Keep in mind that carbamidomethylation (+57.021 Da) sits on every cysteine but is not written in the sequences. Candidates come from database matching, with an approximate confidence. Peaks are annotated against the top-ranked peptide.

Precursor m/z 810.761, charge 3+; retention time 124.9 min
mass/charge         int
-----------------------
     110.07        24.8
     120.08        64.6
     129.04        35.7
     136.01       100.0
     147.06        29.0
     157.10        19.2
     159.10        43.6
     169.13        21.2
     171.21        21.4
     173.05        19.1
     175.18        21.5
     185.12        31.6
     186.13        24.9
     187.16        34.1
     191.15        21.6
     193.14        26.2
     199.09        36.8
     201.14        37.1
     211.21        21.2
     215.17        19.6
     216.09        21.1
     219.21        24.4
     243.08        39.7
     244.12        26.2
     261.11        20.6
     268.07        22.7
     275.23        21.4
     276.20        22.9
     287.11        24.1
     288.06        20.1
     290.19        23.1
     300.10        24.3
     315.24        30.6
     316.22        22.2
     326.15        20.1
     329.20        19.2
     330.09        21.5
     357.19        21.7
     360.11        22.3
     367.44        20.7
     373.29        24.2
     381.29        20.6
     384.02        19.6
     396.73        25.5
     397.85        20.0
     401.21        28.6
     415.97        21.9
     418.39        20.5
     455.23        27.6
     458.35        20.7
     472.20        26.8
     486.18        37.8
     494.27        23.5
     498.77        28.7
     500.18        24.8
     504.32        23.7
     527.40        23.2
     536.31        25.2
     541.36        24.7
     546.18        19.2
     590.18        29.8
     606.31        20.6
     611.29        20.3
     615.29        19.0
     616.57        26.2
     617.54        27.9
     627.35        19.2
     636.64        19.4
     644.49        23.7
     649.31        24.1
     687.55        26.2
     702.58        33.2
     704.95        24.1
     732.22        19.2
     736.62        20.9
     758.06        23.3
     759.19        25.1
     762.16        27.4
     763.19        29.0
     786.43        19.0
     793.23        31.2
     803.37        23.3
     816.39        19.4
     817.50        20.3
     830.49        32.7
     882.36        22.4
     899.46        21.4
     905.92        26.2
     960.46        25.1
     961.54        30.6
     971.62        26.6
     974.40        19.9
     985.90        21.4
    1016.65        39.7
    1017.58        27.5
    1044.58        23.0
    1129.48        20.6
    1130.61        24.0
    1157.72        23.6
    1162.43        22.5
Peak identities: F immonium (120.08) | y1-H2O (129.04) | y1 (147.06) | W immonium (159.10) | y3²⁺ (187.16) | a2 (191.15) | b2-H2O (201.14) | b2 (219.21) | b3 (290.19) | y3 (373.29) | b4-NH3 (401.21) | y4 (486.18) | b6 (546.18) | y5 (615.29) | y6 (702.58) | b8 (732.22) | y14²⁺ (793.23) | y7 (830.49) | y18²⁺ (971.62) | y8 (1016.65) | y8 iso1 (1017.58)
First choice: AFAQAGADIVDGNAIWQSEIILK [very high]
Modified residues: none; Formula: C110H172N28O34; Intensity explained: 25%; Cleavages seen: 13 of 22; Precursor neutral mass: 2429.261 Da; Residues the ladder does not order: A1-F2, Q4-A5, A7-D8, V10-I15

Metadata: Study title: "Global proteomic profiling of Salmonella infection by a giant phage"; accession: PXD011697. Source organism: Salmonella phage SPN3US. Recorded for this sample: material: cells; medium: M9CA medium with glucose. Digestion protease: trypsin. Mass spectrometer: Orbitrap Fusion Lumos. Fragment tolerance: 0.5 m/z.